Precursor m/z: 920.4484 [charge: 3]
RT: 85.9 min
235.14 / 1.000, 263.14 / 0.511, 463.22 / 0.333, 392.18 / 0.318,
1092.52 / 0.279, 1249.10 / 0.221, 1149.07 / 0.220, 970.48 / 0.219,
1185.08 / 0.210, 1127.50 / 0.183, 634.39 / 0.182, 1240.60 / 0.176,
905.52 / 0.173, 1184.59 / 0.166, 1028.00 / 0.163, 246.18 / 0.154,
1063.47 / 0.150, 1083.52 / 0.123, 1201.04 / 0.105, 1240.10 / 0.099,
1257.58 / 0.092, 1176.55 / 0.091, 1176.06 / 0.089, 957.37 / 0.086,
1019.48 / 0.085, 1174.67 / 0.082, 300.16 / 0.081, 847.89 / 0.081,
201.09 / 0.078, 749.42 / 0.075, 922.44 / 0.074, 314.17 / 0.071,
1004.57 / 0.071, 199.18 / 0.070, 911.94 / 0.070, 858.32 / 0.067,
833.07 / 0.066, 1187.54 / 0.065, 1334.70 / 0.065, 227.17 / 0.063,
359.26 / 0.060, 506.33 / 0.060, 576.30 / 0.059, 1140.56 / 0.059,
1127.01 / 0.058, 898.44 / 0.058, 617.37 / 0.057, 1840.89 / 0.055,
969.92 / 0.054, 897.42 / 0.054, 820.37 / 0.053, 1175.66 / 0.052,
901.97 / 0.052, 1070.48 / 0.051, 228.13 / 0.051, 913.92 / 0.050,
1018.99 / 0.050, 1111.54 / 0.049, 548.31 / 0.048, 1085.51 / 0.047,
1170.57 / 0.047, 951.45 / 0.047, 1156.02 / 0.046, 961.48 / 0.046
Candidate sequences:
#1 YVEAIEDVPSGNIC(cam)GLVGVDQFLVK + a calcium ion in place of two protons (+37.947 Da) (site open) | 0.90
Protein's organism: Nasonia vitripennis | Neutral mass: 2758.323 Da
Peak annotations: 235.14: a2 | 263.14: b2 | 463.22: b4 | 392.18: b3 | 1092.52: y20(2+) | 1249.10: y23(2+) | 1149.07: y21(2+) | 634.39: y5 | 1240.60: y23-NH3(2+) | 905.52: y8 | 1184.59: y22(2+) | 1028.00: y19(2+) | 246.18: y2 | 1083.52: y20-H2O(2+) | 1240.10: y23-H2O(2+) | 1176.06: y22-NH3(2+) | 957.37: b8 | 1019.48: y19-NH3(2+) | 1174.67: y11 | 300.16: int VEA | 201.09: int EA | 749.42: y6 | 314.17: int EAI | 1004.57: y9 | 858.32: b7 | 833.07: y23(3+) | 1334.70: y12 | 359.26: y3 | 506.33: y4 | 576.30: b5 | 1140.56: y21-NH3(2+) | 617.37: y5-NH3 | 901.97: y17(2+) | 228.13: int NI | 1018.99: y19-H2O(2+) | 548.31: a5

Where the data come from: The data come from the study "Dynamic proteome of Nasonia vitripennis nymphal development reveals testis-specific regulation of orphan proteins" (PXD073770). The sample was taken from Nasonia vitripennis. Enzymatic digestion was performed using trypsin. These spectra were measured on Q Exactive HF.